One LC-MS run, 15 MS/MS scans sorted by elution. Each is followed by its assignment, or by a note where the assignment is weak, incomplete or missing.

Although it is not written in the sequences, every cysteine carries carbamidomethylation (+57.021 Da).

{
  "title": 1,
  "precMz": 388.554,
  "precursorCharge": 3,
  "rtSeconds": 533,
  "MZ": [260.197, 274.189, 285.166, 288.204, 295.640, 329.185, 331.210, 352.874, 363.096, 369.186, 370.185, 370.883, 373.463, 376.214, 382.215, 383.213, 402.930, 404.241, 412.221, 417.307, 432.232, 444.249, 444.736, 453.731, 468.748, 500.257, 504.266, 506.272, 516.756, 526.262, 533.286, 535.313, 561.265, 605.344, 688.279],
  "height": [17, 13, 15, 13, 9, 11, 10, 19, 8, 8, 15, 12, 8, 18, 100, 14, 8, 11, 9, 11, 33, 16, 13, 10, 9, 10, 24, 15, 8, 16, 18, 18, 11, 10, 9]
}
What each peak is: no assignments
Peptide: none found

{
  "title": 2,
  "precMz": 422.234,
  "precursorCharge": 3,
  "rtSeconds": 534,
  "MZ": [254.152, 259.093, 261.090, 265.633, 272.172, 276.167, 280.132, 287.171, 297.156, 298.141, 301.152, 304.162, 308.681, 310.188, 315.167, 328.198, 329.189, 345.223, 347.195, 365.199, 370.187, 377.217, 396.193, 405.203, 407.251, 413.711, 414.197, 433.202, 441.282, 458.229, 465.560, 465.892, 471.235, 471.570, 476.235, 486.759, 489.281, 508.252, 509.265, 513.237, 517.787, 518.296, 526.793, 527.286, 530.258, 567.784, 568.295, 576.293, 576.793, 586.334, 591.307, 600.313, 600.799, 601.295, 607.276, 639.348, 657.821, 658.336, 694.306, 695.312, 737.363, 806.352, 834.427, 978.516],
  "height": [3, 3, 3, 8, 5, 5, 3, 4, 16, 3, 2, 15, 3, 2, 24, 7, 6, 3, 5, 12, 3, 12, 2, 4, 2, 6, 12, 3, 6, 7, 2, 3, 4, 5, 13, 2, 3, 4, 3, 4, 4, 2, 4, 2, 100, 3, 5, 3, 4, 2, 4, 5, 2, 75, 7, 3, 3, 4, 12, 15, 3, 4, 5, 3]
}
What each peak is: no assignments
Peptide: unknown
Several fragments fit a peptide of similar m/z: AKQIESMEEAK/3 at m/z 421.88, with b3 328.198, y3 347.195, b4 441.282, y4 476.235, y5 607.276, y6 694.306

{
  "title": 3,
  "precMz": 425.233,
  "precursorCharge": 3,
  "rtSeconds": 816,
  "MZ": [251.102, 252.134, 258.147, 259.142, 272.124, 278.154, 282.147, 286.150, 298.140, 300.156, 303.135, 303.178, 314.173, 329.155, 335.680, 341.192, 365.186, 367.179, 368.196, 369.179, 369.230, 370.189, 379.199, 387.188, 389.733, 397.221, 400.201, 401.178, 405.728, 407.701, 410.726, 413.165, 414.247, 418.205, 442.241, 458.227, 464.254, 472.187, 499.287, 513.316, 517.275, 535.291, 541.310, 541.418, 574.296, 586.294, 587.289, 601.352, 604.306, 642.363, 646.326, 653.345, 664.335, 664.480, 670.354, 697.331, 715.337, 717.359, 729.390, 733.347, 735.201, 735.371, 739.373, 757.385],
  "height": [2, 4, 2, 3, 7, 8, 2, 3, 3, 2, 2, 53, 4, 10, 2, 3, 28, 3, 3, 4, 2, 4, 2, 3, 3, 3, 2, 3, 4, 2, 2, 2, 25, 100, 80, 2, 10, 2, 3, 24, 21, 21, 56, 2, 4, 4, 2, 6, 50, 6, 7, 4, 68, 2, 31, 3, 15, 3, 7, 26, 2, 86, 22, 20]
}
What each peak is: no assignments
Peptide: no confident match
Several fragments fit a peptide of similar m/z: IAEAVSMK/2 at m/z 424.73, with y2 278.154, b3 314.173, y3 365.186, y4 464.254, y5 535.291, y6 664.335, y7 735.371

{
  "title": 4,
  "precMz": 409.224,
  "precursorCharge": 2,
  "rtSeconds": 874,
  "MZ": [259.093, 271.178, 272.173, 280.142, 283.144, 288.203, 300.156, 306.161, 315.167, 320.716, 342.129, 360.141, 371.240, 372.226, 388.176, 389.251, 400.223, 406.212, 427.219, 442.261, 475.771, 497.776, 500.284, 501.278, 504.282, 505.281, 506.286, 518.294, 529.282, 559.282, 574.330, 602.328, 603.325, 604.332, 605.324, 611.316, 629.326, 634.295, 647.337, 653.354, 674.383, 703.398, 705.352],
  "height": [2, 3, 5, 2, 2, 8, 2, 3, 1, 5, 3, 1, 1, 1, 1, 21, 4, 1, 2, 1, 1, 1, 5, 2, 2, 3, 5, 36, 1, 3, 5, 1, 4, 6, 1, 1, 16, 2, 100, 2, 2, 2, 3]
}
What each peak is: {"int(EE)": 259.093, "y2-NH3": 271.178, "y2": 288.203, "b3": 300.156, "y5-H2O 2+": 315.167, "int(EET-H2O)": 342.129, "int(EET)": 360.141, "y3-H2O": 371.240, "y3-NH3": 372.226, "y3": 389.251, "parent-H2O 2+": 400.223, "y4-H2O": 500.284, "y4": 518.294, "y5-H2O": 629.326, "y5": 647.337}
Peptide: GLEETIR (0.85)
Elemental formula: C34H60N10O13
Intensity explained: 74%
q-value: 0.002
Residues the ladder does not order: G1-L2, I6-R7

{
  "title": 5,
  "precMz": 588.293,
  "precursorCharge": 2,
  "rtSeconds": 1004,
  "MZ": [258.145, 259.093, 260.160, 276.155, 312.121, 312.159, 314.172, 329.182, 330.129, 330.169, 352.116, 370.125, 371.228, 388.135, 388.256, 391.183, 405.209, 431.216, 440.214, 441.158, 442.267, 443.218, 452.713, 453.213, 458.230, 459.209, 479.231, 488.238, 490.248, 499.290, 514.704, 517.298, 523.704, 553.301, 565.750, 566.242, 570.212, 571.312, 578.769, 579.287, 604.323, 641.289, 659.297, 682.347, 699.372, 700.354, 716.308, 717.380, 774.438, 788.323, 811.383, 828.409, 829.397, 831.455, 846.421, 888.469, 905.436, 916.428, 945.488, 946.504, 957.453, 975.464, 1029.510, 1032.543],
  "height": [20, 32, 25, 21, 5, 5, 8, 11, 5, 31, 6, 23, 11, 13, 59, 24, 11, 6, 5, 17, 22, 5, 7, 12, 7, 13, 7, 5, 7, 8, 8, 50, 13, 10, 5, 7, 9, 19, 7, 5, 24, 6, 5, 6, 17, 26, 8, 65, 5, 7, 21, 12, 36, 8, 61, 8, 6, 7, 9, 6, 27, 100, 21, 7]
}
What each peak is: no assignments
Peptide: unidentified

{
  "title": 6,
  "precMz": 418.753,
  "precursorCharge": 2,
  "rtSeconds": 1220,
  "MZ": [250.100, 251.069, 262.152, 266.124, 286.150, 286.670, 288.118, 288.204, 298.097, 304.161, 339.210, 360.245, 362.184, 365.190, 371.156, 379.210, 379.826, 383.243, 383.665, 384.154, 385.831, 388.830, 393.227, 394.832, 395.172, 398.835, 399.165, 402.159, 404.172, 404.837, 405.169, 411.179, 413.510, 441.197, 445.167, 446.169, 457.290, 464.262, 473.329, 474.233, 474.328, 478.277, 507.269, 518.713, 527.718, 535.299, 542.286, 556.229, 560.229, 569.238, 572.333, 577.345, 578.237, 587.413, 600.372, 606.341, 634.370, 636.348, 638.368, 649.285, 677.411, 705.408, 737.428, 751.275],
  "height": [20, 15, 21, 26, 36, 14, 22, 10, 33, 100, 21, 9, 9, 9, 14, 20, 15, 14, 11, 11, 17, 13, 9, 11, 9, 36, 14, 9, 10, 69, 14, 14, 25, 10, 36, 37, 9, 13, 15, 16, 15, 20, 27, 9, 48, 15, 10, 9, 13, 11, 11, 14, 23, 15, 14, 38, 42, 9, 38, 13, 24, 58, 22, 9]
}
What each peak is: no assignments
Peptide: no reliable match

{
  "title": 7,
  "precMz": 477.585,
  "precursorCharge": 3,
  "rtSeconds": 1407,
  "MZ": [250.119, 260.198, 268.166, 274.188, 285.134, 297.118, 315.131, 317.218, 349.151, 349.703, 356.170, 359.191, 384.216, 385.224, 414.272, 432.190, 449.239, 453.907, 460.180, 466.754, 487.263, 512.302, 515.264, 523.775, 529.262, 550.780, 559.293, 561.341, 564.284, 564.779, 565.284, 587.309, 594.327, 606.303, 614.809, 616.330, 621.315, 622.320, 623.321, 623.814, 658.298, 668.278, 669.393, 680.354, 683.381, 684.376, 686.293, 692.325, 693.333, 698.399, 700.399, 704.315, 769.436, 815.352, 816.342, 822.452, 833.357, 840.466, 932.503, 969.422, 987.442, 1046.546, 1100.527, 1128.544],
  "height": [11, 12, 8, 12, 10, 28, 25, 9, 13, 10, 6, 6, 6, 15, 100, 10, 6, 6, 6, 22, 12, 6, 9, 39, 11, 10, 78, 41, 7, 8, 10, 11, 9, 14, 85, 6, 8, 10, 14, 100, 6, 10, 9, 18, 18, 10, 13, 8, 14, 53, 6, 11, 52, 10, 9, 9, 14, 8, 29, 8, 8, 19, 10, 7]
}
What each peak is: no assignments
Peptide: no peptide assigned

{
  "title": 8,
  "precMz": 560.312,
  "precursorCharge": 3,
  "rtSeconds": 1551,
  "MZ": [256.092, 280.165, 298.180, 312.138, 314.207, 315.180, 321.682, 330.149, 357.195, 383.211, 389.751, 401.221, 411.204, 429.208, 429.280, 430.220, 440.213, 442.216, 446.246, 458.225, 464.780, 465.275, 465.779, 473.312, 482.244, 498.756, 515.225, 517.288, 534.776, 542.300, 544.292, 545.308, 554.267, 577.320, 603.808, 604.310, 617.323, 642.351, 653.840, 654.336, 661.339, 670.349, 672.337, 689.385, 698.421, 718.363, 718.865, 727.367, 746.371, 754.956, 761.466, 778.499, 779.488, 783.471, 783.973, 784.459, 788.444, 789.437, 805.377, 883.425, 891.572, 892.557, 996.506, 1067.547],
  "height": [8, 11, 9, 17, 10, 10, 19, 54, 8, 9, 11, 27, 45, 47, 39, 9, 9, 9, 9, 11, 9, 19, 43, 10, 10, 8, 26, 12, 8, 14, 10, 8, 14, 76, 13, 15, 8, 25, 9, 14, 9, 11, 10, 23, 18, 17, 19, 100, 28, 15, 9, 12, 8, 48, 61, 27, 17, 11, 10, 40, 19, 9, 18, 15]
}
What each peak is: {"y7 2+": 442.216, "y8 2+": 498.756, "y5": 617.323, "y12-NH3 2+": 661.339, "y13-NH3 2+": 718.363, "y13-NH3 2+ isotope": 718.865, "y6": 746.371, "y7": 883.425, "y8": 996.506, "y9": 1067.547}
Peptide: LLNGTLALHEELEAR (0.70)

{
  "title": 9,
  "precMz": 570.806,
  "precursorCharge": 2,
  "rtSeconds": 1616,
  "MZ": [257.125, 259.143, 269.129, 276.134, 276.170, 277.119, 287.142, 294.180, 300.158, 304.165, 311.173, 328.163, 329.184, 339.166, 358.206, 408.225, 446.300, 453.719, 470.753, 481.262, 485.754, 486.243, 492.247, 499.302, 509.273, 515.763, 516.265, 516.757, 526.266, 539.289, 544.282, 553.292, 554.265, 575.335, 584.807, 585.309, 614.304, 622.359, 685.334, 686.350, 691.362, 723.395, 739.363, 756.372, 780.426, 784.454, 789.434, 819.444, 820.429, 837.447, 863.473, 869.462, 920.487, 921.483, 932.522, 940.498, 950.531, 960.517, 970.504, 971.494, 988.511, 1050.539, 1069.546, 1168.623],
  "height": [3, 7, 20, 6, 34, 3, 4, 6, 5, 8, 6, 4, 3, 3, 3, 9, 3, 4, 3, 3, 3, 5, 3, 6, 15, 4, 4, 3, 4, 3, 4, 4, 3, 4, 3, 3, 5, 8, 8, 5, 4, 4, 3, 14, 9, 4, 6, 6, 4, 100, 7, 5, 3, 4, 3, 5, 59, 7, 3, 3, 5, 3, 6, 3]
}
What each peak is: no assignments
Peptide: no confident match

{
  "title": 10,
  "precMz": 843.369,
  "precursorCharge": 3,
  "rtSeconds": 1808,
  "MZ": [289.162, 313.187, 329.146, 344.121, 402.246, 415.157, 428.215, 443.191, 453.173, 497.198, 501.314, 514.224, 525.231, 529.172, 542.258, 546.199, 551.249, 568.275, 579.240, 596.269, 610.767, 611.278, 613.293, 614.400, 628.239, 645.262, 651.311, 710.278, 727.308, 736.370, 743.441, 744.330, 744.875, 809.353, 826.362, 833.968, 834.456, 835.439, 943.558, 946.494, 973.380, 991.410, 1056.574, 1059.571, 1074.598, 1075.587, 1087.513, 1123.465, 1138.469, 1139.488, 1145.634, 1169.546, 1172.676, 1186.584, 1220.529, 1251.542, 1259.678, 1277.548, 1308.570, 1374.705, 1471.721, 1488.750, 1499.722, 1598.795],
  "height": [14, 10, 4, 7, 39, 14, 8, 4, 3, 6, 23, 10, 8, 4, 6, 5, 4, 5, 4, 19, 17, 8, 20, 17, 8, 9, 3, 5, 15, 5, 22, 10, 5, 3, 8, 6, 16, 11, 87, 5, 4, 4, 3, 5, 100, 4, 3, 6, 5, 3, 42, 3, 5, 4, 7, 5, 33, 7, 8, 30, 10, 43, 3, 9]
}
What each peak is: no assignments
Peptide: no peptide assigned
Several fragments fit a peptide of similar m/z: VVNDNAMVTELVLNR/2 at m/z 843.95, with y2 289.162, b3 313.187, y3 402.246, b4 428.215, y4 501.314, b5 542.258, b6 613.293, y5 614.400, y6 743.441, b7 744.330, y8 943.558, y9 1074.598, y10 1145.634, b11 1186.584, y11 1259.678, y12 1374.705, y13 1488.750

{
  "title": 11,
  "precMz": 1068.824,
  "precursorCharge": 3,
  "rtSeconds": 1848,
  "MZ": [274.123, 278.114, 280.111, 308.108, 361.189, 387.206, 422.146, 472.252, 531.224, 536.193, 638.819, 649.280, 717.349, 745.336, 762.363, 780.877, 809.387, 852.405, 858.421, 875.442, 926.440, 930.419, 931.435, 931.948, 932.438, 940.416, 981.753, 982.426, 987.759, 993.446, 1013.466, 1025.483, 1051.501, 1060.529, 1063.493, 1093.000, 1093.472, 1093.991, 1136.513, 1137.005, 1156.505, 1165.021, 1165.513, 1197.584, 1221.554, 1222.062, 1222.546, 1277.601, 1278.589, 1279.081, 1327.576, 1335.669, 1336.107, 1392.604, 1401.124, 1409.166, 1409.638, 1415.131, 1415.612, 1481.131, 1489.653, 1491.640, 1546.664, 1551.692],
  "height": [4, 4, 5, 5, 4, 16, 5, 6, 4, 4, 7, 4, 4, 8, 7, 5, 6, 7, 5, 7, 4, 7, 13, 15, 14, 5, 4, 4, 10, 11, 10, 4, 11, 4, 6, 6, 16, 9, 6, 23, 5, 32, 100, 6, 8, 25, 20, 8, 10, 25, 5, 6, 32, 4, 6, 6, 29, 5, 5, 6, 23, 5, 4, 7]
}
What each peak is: no assignments
Peptide: not identified

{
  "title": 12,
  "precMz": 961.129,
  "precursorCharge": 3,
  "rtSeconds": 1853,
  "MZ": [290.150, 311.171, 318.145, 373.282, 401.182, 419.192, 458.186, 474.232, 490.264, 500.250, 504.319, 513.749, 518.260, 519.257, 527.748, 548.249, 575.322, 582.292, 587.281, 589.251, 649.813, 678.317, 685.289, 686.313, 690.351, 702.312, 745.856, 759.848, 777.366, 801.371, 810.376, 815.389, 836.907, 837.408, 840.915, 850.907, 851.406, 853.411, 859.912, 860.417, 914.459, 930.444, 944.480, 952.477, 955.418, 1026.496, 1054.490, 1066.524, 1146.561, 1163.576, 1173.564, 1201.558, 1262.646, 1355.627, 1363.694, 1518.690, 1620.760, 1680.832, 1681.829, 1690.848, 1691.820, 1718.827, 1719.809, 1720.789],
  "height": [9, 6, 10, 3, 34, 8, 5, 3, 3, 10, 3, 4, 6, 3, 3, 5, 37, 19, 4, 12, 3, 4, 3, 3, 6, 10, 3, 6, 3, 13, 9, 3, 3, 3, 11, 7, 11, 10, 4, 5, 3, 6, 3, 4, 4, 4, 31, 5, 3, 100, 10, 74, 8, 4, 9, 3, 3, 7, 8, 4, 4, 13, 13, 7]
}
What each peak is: no assignments
Peptide: not identified

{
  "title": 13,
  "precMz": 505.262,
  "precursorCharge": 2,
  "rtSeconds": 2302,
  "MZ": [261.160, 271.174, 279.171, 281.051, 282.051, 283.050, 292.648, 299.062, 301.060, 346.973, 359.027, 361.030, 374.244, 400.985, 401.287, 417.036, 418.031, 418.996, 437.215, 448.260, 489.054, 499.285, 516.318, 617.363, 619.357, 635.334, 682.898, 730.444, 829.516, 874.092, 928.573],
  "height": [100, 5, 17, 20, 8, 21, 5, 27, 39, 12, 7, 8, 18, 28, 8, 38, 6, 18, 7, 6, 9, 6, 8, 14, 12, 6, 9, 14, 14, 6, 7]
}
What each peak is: no assignments
Peptide: unknown
Several fragments fit a peptide of similar m/z: FGLEHVVLTDLIR/3 at m/z 504.62, with y3 401.287, y4 516.318, y5 617.363, y6 730.444, y7 829.516

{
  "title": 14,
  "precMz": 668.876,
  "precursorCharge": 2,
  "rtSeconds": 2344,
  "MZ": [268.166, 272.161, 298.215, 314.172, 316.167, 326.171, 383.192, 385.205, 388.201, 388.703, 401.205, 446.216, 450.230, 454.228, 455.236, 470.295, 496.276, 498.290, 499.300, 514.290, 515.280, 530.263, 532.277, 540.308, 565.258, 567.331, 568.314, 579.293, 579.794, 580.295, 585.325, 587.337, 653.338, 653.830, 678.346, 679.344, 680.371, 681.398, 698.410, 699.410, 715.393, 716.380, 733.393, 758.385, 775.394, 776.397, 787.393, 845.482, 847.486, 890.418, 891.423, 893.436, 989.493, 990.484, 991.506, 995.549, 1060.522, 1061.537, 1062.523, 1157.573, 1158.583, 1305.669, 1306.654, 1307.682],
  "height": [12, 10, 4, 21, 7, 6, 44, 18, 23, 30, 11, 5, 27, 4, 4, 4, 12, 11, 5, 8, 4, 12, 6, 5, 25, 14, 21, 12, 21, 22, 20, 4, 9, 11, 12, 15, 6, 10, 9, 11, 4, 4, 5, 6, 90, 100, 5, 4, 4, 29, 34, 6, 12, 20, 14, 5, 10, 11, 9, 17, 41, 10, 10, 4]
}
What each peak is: no assignments
Peptide: no reliable match
Several fragments fit a peptide of similar m/z: SIAELAIFPAVDPLDSTSR/3 at m/z 668.02, with b3 272.161, b4 401.205, y4 450.230, b5 514.290, y5 565.258, b6 585.325, y6 678.346, b7 698.410, y7 775.394, b8 845.482, y8 890.418, y9 989.493, y10 1060.522, y11 1157.573

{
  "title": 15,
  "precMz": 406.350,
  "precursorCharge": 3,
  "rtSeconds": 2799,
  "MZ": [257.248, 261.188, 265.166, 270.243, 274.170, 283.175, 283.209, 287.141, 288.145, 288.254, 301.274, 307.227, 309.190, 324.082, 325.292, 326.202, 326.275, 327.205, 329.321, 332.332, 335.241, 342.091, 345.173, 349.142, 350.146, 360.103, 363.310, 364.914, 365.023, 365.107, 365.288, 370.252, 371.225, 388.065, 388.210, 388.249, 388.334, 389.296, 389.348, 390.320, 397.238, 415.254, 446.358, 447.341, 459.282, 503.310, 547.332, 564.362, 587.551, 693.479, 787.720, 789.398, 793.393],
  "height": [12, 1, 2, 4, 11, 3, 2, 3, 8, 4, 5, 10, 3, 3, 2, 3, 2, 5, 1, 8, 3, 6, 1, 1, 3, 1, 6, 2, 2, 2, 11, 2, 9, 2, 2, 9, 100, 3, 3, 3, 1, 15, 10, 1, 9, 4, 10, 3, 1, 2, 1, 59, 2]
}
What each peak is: no assignments
Peptide: unknown

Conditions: Organism of origin: Myxococcus xanthus DK 1622. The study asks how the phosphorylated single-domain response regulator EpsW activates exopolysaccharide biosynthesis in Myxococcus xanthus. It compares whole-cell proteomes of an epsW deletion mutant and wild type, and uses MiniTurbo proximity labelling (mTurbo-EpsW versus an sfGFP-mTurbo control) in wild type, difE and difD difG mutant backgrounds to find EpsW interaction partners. Sample details: strain: DK1622 background; material: cells. Protease for the digest: trypsin. Spectra were recorded on Orbitrap Exploris 480 using HCD fragmentation.